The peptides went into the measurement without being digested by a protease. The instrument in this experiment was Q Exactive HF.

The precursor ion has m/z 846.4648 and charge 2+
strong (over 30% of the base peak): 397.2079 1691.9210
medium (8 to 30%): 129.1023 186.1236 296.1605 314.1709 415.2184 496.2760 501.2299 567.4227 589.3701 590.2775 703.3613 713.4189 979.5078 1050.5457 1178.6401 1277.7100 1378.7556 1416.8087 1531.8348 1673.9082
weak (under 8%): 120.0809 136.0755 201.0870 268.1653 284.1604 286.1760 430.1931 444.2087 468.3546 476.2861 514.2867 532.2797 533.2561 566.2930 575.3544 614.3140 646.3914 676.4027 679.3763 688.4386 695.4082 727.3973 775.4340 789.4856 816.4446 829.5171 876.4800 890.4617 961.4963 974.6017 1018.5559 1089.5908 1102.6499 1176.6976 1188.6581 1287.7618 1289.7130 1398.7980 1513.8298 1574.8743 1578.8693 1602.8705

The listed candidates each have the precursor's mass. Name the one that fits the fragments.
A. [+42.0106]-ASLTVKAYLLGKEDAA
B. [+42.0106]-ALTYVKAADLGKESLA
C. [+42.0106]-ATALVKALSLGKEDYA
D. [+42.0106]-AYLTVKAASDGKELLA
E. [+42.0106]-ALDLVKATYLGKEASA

Candidate A. b and y ions with a match: 21 for A, 2 for B, 2 for C, 2 for D and 2 for E.

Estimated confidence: 0.99
Assigned peaks: immonium Y = 136.0755 | internal GK = 186.1236 | b2+ = 201.0870 | a3+ = 286.1760 | b3-H2O+ = 296.1605 | b3+ = 314.1709 | b4-H2O+ = 397.2079 | b4+ = 415.2184 | internal GKED = 430.1931 | internal KEDA = 444.2087 | internal KAYL = 476.2861 | b5-H2O+ = 496.2760 | b5+ = 514.2867 | y5+ = 533.2561 | y6+ = 590.2775 | b7-H2O+ = 695.4082 | y7+ = 703.3613 | b7+ = 713.4189 | y8+ = 816.4446 | b8+ = 876.4800 | y9-H2O+ = 961.4963 | y9+ = 979.5078 | y10+ = 1050.5457 | b10+ = 1102.6499 | y11+ = 1178.6401 | y12+ = 1277.7100 | b12+ = 1287.7618 | y13+ = 1378.7556 | b13-H2O+ = 1398.7980 | b13+ = 1416.8087 | b14-H2O+ = 1513.8298 | b14+ = 1531.8348 | a15+ = 1574.8743 | y15+ = 1578.8693 | b15+ = 1602.8705 | p+ = 1691.9210